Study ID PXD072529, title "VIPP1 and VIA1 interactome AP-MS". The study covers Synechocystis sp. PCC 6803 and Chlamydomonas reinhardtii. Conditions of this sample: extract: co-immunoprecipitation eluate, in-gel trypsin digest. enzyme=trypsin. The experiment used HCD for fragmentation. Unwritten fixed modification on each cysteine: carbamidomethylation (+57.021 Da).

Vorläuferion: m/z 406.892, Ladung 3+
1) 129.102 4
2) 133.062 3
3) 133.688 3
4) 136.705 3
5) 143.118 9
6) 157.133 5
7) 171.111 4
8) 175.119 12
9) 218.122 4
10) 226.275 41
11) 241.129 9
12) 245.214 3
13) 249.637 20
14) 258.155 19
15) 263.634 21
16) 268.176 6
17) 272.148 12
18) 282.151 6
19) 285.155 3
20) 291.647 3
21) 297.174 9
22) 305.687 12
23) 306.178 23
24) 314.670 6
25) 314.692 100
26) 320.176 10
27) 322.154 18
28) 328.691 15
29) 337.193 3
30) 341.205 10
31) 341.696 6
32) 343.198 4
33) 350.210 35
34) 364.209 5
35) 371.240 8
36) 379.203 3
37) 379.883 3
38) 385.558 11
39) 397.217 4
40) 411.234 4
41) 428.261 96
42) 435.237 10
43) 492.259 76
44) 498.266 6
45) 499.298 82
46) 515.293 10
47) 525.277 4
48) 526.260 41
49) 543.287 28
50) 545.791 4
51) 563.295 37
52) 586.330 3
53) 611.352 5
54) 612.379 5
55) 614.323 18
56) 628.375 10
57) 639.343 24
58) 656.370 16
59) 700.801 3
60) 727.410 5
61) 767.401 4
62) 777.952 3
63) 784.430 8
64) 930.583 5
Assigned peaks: [(175.119, "y1 +R"), (322.154, "y2 +M(ox)"), (435.237, "y3 +L"), (218.122, "y3(2+)"), (492.259, "y4 +G"), (563.295, "y5 +A"), (282.151, "y5(2+)"), (545.791, "y9(2+)"), (543.287, "b4"), (272.148, "b4(2+)"), (656.370, "b5 +L"), (328.691, "b5(2+)"), (727.410, "b6 +A"), (364.209, "b6(2+)"), (784.430, "b7 +G"), (258.155, "y2-CH4SO"), (371.240, "y3-CH4SO"), (428.261, "y4-CH4SO"), (499.298, "y5-CH4SO"), (612.379, "y6-CH4SO"), (268.176, "b2-NH3"), (397.217, "b3-NH3"), (525.277, "b4-H2O"), (526.260, "b4-NH3"), (263.634, "b4-NH3(2+)"), (639.343, "b5-NH3"), (320.176, "b5-NH3(2+)"), (767.401, "b7-NH3"), (515.293, "a4"), (628.375, "a5"), (385.558, "precursor-CH4SO(3+)")]
Candidate: KREELAGLM(ox)R [confident]
PTMs: oxidation on M9
Formula: C50H91N17O16S
Calculated mass: 1217.6550 Da
Explained intensity: 62%
From protein: 60S ribosomal protein L36 (CHLRE_12g484050v5, A8JHU2)
Species: Chlamydomonas reinhardtii
Precursor neutral mass: 1217.654 Da